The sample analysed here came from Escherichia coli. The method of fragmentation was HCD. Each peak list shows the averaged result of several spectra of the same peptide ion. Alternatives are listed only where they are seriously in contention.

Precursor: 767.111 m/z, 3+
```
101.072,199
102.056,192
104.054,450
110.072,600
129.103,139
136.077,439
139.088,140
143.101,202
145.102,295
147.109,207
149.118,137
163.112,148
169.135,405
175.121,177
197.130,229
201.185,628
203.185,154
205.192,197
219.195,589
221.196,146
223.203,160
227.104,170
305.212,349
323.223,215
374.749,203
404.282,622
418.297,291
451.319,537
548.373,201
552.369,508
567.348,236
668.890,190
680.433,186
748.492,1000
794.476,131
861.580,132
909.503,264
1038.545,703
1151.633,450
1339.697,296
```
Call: [+304.2054]-VYLNDELMGVLPVTK[+304.2054] (prob. 99%)
Modified residues: an iTRAQ 8-plex tag on the N-terminus and an iTRAQ 8-plex tag on K15
Calculated mass: 2298.3119 Da
Backbone bonds with an ion: 12 of 14
Source protein: Cyclic di-GMP-binding protein (bcsB, P37652)
Fragment matches:
mz,ion
451.319,y1 +K[+304.2054]
552.369,y2 +T
748.492,y4 +PV
374.749,y4++
861.580,y5 +L
404.282,b1 +[+304.2054]-V
567.348,b2 +Y
680.433,b3 +L
794.476,b4 +N
909.503,b5 +D
1038.545,b6 +E
1151.633,b7 +L
1339.697,b9 +MG
169.135,PV-CO internal
197.130,PV internal
102.056,immonium E
104.054,immonium M
136.077,immonium Y
305.212,tag ion